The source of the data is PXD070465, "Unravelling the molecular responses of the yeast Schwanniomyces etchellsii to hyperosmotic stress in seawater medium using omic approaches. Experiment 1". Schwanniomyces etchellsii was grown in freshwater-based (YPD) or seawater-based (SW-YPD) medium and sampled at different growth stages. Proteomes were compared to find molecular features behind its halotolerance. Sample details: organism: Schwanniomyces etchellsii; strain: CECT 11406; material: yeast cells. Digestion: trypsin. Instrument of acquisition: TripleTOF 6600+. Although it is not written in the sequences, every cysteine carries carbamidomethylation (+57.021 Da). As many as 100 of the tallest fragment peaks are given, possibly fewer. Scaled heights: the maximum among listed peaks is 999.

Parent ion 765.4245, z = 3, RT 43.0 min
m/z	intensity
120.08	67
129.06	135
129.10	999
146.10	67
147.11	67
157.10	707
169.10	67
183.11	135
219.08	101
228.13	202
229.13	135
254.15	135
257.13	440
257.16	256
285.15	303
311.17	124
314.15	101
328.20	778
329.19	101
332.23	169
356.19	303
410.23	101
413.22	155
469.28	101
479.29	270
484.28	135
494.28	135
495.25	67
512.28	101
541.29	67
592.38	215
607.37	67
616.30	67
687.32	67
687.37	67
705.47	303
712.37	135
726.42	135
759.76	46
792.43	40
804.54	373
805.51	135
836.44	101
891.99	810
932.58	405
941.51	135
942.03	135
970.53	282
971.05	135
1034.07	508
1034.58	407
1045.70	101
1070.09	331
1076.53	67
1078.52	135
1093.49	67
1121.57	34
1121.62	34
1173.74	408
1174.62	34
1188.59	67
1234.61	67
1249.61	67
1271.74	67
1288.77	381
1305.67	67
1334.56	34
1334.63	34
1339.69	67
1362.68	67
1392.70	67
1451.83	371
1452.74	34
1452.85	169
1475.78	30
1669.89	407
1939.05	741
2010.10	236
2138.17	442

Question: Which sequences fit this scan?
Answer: GVAGAGVISMYDQLQVILFGKK
Conf.: 99%
Other contenders: none

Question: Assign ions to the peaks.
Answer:
* 147.11 = y(1)+
* 332.23 = y(3)+
* 479.29 = y(4)+
* 592.38 = y(5)+
* 705.47 = y(6)+
* 804.54 = y(7)+
* 932.58 = y(8)+
* 1173.74 = y(10)+
* 1288.77 = y(11)+
* 1451.83 = y(12)+
* 726.42 = y(12)++
* 1669.89 = y(14)+
* 891.99 = y(15)++
* 941.51 = y(16)++
* 1939.05 = y(17)+
* 2010.10 = y(18)+
* 1034.07 = y(19)++
* 2138.17 = y(20)+
* 157.10 = b(2)+
* 228.13 = b(3)+
* 285.15 = b(4)+
* 356.19 = b(5)+
* 512.28 = b(7)+
* 1249.61 = b(13)+
* 1362.68 = b(14)+
* 1271.74 = y(11)-NH3+
* 494.28 = b(7)-H2O+
* 607.37 = b(8)-H2O+
* 129.10 = a(2)+
* 328.20 = a(5)+
* 759.76 = parent-NH3+++
* 129.06 = internal AG
* 219.08 = internal SM
* 257.13 = internal AGAG
* 469.28 = internal QLQV

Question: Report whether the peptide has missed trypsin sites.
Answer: 1; cleavage was missed after K21.